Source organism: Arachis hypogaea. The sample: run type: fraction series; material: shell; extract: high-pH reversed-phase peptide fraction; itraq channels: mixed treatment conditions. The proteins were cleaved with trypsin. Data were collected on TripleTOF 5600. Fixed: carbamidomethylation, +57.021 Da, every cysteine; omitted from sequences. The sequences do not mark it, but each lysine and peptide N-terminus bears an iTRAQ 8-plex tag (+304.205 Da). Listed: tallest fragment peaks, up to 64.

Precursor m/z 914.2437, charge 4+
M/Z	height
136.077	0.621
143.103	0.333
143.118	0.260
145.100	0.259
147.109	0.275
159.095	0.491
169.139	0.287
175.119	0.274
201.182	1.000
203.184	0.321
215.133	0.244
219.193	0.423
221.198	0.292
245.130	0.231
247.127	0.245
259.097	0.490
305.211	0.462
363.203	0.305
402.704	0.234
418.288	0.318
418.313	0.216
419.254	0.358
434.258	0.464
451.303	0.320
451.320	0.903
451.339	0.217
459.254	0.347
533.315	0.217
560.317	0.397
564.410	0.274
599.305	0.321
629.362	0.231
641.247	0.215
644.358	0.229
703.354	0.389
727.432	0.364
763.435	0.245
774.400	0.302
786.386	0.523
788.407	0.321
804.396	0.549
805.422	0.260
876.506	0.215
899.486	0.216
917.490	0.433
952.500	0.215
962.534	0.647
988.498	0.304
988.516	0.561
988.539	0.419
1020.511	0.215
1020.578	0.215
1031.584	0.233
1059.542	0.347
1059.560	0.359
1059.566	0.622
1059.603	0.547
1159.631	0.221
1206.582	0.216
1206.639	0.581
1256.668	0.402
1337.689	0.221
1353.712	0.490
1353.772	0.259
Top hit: EGPDTIAAFIAEPVMGAGGVIPPPATYFEK 90%
Calculated mass: 3652.9312 Da
Precursor error: +4.0 ppm
Backbone bonds with an ion: 12 of 29
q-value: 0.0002
Fragment ions:
ion	m/z
y1	451.320
y3	727.432
y7	1159.631
y8	1256.668
y9	1353.712
b1	434.258
b4	703.354
b5	804.396
b6	917.490
b7	988.516
b8	1059.560
b9	1206.639
y18-NH3²⁺	1059.566
b5-H2O	786.386
b6-H2O	899.486
int PPPA	363.203
immonium Y	136.077
tag ion	305.211